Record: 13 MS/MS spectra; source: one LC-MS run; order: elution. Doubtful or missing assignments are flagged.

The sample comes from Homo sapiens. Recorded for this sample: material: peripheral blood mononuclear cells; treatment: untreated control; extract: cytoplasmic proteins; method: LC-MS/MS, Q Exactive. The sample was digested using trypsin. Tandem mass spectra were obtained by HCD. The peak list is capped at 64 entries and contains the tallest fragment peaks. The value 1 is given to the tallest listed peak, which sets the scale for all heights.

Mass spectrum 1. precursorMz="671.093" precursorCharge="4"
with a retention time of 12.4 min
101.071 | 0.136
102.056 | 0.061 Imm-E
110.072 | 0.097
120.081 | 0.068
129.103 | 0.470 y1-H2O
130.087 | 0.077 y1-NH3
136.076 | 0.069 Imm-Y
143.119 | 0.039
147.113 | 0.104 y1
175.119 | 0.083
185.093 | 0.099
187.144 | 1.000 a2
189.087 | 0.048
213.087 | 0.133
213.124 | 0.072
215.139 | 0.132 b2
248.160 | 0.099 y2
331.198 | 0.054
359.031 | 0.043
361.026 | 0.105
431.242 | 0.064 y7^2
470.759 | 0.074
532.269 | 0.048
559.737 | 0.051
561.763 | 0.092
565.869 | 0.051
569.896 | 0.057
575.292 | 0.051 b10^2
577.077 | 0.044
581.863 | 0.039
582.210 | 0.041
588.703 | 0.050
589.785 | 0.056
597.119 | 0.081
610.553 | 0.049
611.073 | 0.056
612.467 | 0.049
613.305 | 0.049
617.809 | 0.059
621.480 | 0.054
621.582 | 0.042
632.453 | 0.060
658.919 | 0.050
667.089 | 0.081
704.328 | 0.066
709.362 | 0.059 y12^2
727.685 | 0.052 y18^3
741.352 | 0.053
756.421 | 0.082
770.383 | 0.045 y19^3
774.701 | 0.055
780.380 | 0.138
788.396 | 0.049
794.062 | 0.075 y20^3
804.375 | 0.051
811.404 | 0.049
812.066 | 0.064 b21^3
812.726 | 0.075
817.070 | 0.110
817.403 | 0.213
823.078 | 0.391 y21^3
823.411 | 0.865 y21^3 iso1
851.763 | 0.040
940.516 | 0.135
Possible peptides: {"TISAKYAEERDRAEAEAREKETK": "fairly high"}
Modifications: none; Observed mass: 2680.343 Da

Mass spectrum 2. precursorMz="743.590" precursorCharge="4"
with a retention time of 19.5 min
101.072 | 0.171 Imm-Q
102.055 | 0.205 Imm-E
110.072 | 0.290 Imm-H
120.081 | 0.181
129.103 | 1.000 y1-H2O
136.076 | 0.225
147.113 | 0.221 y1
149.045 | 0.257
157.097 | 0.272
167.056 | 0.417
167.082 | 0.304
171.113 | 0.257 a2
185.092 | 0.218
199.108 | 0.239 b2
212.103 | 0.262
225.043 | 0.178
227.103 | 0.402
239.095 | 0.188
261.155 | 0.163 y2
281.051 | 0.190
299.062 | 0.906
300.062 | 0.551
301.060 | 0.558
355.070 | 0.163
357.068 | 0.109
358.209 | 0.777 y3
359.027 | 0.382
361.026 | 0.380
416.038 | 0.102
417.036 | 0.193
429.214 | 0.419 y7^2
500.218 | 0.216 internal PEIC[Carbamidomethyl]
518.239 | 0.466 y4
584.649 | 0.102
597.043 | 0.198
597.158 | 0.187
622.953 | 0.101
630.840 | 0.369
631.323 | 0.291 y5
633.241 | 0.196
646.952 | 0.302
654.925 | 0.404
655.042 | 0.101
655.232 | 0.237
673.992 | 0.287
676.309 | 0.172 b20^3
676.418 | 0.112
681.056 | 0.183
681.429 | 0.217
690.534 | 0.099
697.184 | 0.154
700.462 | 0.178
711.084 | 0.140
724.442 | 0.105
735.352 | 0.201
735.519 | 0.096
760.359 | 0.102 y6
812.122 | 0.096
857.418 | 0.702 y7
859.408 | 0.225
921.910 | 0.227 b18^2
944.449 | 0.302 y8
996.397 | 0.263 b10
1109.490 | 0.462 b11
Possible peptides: {"TPDGGHSSQEIKSETSSNPSSPEIC[Carbamidomethyl]PNK isolated at M+1": "fairly high"}
Modifications: carbamidomethylation on C25; Observed mass: 2970.331 Da (M+1 peak)

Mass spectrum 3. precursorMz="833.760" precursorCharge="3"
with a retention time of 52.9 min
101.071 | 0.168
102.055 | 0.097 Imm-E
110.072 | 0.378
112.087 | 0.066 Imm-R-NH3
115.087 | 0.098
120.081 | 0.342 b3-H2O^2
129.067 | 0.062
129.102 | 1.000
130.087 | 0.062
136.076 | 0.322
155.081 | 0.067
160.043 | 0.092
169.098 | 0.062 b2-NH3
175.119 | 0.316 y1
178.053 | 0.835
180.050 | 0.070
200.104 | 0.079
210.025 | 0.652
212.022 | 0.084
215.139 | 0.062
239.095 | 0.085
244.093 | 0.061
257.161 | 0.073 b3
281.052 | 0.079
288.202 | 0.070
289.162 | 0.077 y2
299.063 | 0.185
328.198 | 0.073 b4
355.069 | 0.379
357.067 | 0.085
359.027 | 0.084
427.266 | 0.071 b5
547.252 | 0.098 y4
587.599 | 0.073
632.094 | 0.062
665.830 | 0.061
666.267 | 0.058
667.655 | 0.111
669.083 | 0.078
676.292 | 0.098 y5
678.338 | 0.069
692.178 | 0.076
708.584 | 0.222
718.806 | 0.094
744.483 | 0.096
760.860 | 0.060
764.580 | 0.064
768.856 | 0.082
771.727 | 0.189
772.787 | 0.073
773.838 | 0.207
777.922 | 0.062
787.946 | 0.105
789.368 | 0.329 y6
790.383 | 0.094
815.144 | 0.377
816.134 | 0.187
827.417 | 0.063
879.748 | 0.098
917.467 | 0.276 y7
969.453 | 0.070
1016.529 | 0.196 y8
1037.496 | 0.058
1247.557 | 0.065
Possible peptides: {"KGAAVDGGKLDVGN[Deamidated]AEVKLEEENR": "medium", "KGAAVDGGKLDVGNAEVKLEEENR isolated at M+1": "very low"}
The 1 Da shift has two readings: isotope or deamidation.
Observed mass: 2498.258 Da

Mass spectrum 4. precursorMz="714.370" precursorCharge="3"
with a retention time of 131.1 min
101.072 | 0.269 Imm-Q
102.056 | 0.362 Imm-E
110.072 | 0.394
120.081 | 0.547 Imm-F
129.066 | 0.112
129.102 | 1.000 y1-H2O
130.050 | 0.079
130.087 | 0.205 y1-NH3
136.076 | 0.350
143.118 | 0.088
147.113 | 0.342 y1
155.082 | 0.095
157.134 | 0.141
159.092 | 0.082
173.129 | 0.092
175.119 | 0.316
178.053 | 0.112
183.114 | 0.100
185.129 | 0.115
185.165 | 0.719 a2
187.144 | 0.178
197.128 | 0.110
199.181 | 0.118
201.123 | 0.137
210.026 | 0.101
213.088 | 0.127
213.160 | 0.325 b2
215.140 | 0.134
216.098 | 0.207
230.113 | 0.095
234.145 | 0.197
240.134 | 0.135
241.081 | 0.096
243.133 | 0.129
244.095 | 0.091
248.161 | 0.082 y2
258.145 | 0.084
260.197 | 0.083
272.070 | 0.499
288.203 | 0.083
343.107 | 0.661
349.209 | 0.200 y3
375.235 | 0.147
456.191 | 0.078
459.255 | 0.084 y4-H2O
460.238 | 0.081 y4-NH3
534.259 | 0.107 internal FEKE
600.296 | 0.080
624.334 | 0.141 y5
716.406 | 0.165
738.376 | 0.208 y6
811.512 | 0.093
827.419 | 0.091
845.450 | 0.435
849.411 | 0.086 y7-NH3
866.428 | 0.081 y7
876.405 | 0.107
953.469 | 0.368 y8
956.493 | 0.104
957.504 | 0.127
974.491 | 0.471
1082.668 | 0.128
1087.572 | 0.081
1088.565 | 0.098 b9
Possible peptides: {"VLFEKEVNEVSQNFQTTK isolated at M+1": "fairly high"}
Modifications: none; Observed mass: 2140.088 Da (M+1 peak)

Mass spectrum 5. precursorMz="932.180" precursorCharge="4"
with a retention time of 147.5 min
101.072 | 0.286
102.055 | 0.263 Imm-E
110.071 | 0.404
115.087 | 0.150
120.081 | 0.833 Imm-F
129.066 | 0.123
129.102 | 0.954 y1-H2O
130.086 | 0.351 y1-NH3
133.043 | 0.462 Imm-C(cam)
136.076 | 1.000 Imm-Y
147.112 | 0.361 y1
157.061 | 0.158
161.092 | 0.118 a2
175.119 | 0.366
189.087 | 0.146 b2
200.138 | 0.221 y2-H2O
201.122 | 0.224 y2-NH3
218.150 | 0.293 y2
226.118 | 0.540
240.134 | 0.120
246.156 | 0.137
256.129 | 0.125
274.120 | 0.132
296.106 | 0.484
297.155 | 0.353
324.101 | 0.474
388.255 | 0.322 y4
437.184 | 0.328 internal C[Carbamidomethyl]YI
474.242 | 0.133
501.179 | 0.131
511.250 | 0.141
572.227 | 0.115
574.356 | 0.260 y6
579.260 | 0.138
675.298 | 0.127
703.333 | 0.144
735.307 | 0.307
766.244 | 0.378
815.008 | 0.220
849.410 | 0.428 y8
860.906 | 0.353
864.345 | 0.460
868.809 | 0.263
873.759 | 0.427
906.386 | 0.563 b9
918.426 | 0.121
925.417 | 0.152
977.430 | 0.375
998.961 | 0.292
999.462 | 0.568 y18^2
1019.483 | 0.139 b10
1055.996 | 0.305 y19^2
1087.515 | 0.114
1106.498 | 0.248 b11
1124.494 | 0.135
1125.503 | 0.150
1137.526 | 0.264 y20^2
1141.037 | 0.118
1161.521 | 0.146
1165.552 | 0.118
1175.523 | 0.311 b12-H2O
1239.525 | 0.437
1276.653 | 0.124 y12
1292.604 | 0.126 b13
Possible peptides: {"TSSGRSESNLSSVC[Carbamidomethyl]YIFESN[Deamidated]NEGEKIC[Carbamidomethyl]DSVGLAK": "very low", "TSSGRSESNLSSVC[Carbamidomethyl]YIFESNN[Deamidated]EGEKIC[Carbamidomethyl]DSVGLAK": "very low", "TSSGRSESNLSSVC[Carbamidomethyl]YIFESNNEGEKIC[Carbamidomethyl]DSVGLAK isolated at M+1": "very low"}
Observed mass: 3724.691 Da

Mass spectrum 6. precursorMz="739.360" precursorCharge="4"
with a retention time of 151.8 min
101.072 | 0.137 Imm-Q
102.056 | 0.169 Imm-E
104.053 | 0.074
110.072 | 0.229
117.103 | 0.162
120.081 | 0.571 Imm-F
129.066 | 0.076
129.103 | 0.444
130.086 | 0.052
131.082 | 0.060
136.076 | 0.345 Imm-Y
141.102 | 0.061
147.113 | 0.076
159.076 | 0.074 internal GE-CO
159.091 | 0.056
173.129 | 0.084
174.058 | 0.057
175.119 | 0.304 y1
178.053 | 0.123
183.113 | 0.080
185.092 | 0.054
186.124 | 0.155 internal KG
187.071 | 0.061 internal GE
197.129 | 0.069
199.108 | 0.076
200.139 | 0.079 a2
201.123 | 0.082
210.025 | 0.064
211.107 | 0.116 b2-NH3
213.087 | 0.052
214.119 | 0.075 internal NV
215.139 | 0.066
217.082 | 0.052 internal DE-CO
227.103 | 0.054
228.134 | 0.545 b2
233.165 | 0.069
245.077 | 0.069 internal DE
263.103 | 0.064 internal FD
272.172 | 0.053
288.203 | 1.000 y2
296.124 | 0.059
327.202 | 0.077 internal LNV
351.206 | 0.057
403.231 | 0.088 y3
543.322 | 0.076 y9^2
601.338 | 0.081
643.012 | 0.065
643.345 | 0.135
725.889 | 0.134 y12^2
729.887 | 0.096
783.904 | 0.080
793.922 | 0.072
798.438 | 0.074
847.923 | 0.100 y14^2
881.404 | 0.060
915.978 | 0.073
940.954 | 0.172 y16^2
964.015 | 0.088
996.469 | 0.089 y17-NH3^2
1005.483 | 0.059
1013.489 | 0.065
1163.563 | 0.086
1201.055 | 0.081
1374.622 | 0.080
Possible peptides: {"VQLNVFDEQGEEDSYDLKGRLDDIR isolated at M+1": "medium", "VQLNVFDEQ[Deamidated]GEEDSYDLKGRLDDIR": "very low"}
The 1 Da shift has two readings: isotope or deamidation.
Observed mass: 2953.411 Da (M+1 peak)

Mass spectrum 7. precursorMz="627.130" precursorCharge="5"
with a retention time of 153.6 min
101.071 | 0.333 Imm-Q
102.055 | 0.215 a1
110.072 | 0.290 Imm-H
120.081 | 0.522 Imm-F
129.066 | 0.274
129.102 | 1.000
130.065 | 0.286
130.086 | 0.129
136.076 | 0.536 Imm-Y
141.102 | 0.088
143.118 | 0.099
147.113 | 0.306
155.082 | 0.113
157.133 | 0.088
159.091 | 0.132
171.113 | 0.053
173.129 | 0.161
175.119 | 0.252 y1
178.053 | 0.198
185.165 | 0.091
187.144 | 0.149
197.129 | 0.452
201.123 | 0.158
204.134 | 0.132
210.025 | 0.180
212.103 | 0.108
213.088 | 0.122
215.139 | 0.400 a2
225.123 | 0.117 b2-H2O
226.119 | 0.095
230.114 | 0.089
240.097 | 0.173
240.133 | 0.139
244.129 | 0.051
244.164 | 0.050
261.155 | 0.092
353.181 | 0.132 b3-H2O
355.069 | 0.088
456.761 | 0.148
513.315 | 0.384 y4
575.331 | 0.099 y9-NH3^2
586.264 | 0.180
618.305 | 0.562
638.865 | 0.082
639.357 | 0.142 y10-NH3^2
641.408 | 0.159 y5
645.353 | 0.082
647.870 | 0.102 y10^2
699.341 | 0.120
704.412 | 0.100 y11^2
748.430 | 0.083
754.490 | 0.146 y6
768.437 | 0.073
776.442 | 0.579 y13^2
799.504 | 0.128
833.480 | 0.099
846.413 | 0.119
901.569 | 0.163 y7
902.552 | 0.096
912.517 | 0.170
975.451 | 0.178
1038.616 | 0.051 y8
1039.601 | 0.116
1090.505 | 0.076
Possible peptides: {"EIQQTEEKYTDTLGSIQQHFLKPLQR isolated at M+1": "fairly high"}
Modifications: none; Observed mass: 3130.614 Da (M+1 peak)

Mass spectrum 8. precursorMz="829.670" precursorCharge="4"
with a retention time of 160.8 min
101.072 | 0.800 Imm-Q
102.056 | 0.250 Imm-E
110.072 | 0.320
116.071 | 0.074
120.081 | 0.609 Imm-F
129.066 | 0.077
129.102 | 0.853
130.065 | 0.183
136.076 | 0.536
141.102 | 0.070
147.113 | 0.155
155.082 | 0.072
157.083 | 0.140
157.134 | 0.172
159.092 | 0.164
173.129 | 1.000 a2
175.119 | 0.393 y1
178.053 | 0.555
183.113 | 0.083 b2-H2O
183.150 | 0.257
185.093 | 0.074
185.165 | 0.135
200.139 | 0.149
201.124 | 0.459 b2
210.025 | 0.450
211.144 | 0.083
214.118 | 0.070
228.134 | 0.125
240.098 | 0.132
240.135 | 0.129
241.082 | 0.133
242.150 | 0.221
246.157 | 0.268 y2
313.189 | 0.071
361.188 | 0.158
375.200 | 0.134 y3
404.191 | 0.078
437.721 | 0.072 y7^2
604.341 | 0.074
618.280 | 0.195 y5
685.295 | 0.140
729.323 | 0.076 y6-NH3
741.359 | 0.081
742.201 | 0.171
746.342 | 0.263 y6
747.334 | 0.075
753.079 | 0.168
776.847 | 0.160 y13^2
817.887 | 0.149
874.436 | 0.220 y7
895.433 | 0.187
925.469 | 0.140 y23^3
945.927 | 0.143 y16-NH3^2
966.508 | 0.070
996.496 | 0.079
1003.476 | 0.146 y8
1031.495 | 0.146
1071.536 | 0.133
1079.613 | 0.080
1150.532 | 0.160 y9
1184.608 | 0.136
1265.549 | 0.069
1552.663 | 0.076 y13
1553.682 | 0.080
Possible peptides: {"SLQPDKRLENLLQQVSAEDFEKQNEEAR isolated at M+1": "medium", "SLQPDKRLEN[Deamidated]LLQQVSAEDFEKQNEEAR": "very low", "SLQ[Deamidated]PDKRLENLLQQVSAEDFEKQNEEAR": "very low"}
Observed mass: 3314.651 Da (M+1 peak)

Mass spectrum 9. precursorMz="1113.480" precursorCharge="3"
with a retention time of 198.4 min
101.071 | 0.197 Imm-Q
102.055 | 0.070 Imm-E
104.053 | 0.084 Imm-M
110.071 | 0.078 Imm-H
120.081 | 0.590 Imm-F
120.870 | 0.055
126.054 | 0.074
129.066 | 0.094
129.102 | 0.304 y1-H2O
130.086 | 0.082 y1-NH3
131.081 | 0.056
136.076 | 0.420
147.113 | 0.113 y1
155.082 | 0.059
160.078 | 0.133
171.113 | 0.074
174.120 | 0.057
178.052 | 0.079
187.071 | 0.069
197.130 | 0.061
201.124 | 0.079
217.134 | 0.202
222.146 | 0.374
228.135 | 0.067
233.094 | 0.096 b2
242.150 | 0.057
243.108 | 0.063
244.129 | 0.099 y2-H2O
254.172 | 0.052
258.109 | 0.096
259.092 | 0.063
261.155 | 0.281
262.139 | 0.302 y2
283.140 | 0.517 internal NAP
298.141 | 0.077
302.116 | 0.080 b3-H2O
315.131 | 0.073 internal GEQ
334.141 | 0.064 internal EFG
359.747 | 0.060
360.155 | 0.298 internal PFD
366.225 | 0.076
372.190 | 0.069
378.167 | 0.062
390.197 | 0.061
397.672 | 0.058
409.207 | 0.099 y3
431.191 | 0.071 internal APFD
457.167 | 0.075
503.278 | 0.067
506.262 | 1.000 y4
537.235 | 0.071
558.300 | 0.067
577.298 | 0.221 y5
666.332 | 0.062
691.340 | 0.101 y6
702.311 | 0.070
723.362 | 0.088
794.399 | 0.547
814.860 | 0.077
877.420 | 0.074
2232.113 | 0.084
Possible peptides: {"MTSAFIDHFGFNDEEFGEQEESVNAPFDK isolated at M+1": "medium"}
Observed mass: 3337.418 Da (M+1 peak)

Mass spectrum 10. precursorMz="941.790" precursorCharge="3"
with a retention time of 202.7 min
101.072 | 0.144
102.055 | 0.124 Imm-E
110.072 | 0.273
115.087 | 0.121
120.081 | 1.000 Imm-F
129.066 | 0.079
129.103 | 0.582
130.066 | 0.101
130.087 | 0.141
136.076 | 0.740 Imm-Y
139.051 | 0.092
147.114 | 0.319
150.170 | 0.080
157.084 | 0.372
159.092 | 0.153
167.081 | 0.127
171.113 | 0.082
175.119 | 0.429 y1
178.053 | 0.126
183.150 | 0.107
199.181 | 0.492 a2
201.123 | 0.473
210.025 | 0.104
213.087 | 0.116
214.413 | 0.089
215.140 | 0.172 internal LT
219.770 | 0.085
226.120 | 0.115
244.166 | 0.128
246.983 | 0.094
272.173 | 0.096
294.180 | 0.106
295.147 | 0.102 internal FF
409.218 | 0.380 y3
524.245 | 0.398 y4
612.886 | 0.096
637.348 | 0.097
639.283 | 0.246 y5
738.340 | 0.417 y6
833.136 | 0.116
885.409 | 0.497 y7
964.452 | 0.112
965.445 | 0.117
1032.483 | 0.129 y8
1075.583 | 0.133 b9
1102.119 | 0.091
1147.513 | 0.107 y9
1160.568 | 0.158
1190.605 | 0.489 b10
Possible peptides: {"ILTAERDYLDLTASNN[Deamidated]FFVDDYAR": "medium", "ILTAERDYLDLTASNNFFVDDYAR isolated at M+1": "very low", "ILTAERDYLDLTASN[Deamidated]NFFVDDYAR": "very low"}
Observed mass: 2822.348 Da

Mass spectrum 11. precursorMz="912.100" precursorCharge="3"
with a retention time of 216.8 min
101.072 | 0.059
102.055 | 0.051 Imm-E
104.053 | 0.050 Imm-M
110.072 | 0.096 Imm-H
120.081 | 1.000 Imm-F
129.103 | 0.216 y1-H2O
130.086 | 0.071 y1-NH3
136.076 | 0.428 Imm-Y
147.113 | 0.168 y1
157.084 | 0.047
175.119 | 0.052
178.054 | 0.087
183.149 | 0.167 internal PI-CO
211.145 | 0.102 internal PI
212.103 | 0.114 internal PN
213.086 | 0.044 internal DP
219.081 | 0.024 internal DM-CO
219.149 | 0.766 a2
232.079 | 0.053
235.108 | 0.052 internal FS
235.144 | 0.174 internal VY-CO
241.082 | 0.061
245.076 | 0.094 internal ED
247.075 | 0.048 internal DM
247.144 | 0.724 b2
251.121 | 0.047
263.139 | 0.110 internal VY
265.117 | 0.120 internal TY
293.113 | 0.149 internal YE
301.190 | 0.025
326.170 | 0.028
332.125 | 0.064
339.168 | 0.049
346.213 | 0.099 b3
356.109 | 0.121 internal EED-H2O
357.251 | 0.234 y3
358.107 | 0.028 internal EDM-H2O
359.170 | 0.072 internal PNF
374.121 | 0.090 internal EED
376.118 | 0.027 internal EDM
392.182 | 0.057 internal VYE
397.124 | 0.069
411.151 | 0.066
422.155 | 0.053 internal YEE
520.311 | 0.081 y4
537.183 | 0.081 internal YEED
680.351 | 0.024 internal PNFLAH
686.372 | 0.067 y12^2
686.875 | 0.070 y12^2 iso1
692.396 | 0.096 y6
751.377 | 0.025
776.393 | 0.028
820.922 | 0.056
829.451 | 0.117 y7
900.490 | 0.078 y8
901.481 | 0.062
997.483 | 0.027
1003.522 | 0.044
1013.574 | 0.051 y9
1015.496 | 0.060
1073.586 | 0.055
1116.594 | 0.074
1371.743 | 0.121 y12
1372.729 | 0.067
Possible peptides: {"FVVYEEDMFSDPNFLAHATYPIK isolated at M+1": "fairly high"}
Modifications: none; Observed mass: 2733.278 Da (M+1 peak)

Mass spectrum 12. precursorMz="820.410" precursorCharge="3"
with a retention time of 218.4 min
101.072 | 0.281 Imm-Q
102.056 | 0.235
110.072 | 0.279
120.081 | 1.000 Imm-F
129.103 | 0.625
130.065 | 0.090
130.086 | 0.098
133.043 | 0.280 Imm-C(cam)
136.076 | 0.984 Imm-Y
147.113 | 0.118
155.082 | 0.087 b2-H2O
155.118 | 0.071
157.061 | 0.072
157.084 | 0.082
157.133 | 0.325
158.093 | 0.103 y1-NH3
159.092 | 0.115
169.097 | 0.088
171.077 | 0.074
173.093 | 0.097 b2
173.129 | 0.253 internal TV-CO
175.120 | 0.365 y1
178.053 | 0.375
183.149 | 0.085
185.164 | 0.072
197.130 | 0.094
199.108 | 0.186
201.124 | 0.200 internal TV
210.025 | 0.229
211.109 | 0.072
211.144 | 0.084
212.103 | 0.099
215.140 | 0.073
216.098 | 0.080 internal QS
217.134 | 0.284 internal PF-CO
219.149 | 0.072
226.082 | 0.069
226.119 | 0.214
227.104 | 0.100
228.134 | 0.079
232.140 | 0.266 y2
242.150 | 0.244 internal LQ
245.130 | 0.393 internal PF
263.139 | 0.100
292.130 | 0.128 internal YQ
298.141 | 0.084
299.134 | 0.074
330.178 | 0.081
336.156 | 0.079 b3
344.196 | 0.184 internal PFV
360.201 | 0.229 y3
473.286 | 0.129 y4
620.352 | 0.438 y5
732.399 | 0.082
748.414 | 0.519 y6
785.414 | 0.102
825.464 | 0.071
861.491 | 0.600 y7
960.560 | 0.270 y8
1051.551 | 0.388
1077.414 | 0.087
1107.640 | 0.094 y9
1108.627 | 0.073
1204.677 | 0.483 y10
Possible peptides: {"TAYQSNTVAAC[Carbamidomethyl]SPFVLQFLQGR isolated at M+1": "medium", "TAYQSN[Deamidated]TVAAC[Carbamidomethyl]SPFVLQFLQGR": "very low"}
Observed mass: 2458.208 Da (M+1 peak)

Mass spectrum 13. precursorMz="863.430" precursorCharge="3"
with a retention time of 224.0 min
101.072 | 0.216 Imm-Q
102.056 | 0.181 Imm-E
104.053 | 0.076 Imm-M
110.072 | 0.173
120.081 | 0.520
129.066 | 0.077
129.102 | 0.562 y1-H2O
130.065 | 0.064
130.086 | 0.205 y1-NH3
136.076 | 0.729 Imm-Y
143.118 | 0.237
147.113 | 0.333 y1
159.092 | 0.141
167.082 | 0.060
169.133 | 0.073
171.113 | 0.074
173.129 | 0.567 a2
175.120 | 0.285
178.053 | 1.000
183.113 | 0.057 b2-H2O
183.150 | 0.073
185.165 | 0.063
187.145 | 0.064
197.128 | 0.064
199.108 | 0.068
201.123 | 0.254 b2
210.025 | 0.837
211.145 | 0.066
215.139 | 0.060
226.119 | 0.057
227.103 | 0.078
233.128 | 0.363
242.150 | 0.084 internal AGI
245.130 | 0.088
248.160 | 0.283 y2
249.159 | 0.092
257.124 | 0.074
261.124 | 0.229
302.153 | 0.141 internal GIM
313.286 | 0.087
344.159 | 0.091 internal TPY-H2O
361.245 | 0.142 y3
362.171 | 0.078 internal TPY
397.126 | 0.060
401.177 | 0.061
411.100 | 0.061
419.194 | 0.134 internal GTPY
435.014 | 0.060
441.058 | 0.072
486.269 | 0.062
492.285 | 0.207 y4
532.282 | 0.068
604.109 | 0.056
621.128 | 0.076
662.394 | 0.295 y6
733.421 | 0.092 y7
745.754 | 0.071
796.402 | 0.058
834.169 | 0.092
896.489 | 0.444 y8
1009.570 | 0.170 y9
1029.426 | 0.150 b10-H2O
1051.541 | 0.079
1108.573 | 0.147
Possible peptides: {"TVDGMQQEGTPYTGILYAGIMLTK isolated at M+1": "fairly high"}
Modifications: none; Observed mass: 2587.268 Da (M+1 peak)